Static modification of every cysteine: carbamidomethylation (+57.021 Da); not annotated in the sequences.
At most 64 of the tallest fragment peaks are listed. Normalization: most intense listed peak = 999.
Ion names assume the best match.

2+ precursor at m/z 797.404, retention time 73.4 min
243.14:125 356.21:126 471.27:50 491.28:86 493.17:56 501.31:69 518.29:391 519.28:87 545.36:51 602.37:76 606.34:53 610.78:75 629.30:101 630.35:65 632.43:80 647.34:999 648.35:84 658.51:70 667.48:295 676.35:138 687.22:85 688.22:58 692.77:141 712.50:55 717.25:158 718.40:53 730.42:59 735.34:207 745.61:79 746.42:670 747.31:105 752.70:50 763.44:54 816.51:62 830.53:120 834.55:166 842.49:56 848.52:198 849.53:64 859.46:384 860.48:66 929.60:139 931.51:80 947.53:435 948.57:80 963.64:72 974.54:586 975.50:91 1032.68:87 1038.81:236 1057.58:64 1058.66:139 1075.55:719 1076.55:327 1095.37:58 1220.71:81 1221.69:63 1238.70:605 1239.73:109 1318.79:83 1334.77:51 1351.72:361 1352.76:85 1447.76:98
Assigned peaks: y5 647.34, y9 1075.55, y6 746.42, y10 1238.70, y8 974.54, b8 947.53, y4 518.29, y7 859.46, y11 1351.72, y11-H2O 2+ 667.48, b6 735.34, b7 848.52, b8-H2O 929.60, b9-H2O 1058.66, y11 2+ 676.35, b3 356.21, b2 243.14, b7-H2O 830.53, y10 isotope 1239.73, y6 isotope 747.31, y5-H2O 629.30, b12 1447.76, y8 isotope 975.50, b4 519.28, a4 491.28, y11 isotope 1352.76, y5 isotope 648.35, b11 1318.79, b8 isotope 948.57, b5-H2O 602.37, y10-H2O 2+ 610.78, y7 isotope 860.48, y9-H2O 1057.58, b7 isotope 849.53, y7-NH3 842.49, y11-NH3 1334.77
Assignment: IEIYTDLVENQEK (0.99)
Elemental formula: C70H112N16O26 | Intensity explained: 76% | Cleavages seen: 10 of 12 | Protein: RAP domain-containing protein (mhp067, Q601Y4)

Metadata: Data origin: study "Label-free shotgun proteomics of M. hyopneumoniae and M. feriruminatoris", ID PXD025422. The study's record names Mesomycoplasma hyopneumoniae 232 and Mycoplasma feriruminatoris. Conditions of this sample: strain: 232; material: cells; medium: Hayflick medium without glucose with 0.5% sodium pyruvate; time: 48 h growth. Enzymatic digestion was performed using trypsin. Instrument used: LTQ Orbitrap Velos. Fragmentation used: CID. MS2 resolution: low (0.5 m/z tolerance).